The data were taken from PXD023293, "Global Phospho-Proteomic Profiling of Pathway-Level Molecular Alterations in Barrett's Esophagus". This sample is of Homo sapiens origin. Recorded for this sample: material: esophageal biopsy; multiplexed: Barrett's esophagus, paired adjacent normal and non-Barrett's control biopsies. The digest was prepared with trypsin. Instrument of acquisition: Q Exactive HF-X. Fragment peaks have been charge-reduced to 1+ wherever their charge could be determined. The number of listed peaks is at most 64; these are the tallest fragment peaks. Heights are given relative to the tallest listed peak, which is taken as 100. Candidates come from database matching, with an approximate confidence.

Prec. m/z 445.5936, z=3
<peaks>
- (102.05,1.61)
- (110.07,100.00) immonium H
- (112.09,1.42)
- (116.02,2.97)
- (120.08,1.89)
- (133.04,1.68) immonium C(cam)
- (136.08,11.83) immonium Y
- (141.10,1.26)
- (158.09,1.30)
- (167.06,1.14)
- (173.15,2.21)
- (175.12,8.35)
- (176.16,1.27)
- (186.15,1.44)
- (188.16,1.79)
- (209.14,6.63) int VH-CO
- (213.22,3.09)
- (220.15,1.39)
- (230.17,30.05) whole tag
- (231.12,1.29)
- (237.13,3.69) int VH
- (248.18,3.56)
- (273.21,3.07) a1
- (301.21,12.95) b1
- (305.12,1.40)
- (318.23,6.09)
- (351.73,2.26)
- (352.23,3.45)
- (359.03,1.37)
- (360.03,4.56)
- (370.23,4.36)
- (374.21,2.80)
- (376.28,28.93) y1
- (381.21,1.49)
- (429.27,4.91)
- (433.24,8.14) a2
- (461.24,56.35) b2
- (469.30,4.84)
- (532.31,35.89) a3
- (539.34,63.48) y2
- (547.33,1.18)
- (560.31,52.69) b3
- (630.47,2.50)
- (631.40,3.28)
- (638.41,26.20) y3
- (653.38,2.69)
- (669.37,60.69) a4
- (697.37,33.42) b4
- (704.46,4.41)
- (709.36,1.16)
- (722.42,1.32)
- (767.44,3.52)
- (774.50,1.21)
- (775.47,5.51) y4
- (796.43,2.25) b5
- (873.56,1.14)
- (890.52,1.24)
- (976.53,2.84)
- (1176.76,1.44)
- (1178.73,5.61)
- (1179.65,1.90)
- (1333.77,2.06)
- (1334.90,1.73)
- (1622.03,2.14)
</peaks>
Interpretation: (+229.16)-AC(+57.02)VHVYK(+229.16) (very strong, 99%)
Modifications: a TMT 6/10/11-plex tag on the N-terminus, carbamidomethylation on C2 and a TMT 6/10/11-plex tag on K7
Calculated mass: 1333.7582 Da
Mass error: +0.6 ppm
Bonds covered: 6 of 6
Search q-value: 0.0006
From protein: Vacuolar protein sorting-associated protein 18 homolog (VPS18, Q9P253)
Residues: 712-718
Observed mass: 1333.759 Da
Residues the ladder does not order: none